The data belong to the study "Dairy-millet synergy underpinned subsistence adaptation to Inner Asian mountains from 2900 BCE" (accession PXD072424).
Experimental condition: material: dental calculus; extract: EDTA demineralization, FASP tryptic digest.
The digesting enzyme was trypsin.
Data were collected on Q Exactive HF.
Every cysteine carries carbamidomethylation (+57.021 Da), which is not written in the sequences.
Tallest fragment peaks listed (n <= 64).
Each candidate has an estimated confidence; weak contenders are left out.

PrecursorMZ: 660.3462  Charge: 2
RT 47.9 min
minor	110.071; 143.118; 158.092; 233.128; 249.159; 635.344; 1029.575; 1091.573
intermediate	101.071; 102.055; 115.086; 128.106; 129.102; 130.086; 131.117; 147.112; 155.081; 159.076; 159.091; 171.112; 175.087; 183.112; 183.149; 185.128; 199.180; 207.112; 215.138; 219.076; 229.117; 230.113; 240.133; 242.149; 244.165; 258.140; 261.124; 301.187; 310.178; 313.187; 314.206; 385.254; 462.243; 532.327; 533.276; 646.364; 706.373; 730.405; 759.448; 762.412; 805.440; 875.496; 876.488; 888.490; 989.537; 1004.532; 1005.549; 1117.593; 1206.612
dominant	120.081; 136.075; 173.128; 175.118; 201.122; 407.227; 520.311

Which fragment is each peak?
  175.118 y1
  385.254 y3
  532.327 y4
  762.412 y6
  875.496 y7
  1004.532 y8
  1091.573 y9
  1206.612 y10
  229.117 b2
  158.092 y1-NH3
  201.122 a2
  102.055 immonium E
  120.081 immonium F

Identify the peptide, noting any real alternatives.
1. LDSELTEFPLR, very high, 99%

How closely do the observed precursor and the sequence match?
The calculated m/z is 660.3457, so the error is +0.7 ppm.

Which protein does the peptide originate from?
SPARC (SPARC, P09486), residues 156 to 166.

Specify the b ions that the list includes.
b2.

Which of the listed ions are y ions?
y1, y3, y4, y6, y7, y8, y9 and y10.